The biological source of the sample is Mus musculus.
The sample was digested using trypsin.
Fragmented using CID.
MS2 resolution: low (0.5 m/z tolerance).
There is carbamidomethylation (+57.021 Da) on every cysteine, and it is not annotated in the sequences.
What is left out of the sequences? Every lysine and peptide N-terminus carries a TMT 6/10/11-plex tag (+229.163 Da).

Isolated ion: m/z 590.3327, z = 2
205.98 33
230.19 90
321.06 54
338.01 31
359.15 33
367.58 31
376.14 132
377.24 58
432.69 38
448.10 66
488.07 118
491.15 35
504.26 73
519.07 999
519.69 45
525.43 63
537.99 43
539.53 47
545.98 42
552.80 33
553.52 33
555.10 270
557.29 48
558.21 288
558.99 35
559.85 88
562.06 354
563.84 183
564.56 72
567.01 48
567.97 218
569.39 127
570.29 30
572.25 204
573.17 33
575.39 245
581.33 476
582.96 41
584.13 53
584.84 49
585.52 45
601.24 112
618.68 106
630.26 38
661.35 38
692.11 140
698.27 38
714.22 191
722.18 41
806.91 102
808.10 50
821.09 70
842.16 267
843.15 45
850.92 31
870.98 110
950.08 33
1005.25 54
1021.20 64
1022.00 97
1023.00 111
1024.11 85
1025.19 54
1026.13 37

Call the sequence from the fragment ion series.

The uncharged mass of the precursor at m/z 590.3327 (2+) is 1178.651 Da.

b ions read from the N-terminal end; the starting point is a proton (1.007):
b1 359.15: +358.14 = E with the terminal +229.16
b2 488.07: +128.92 = E
b3 601.24: +113.17 = L/I
b4 714.22: +112.98 = L/I
b5 842.16: +127.94 = Q
b6 1005.25: +163.09 = Y
Step from the last b ion to MH+ less water: 156.40 = R

The matched peptide is EELLQYR, calculated mass 1178.650 Da. The mass differences alone cannot distinguish L from I.

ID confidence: good, 95%
Marked peaks:
y2 +YR: 338.01
y5 +LLQ: 692.11
b1 +E: 359.15
b2 +E: 488.07
b3 +L: 601.24
b4 +L: 714.22
b5 +Q: 842.16
b6 +Y: 1005.25
y2-NH3: 321.06
y3-H2O: 448.10
y4-NH3: 562.06
parent-H2O²⁺: 581.33
b5 iso1: 843.15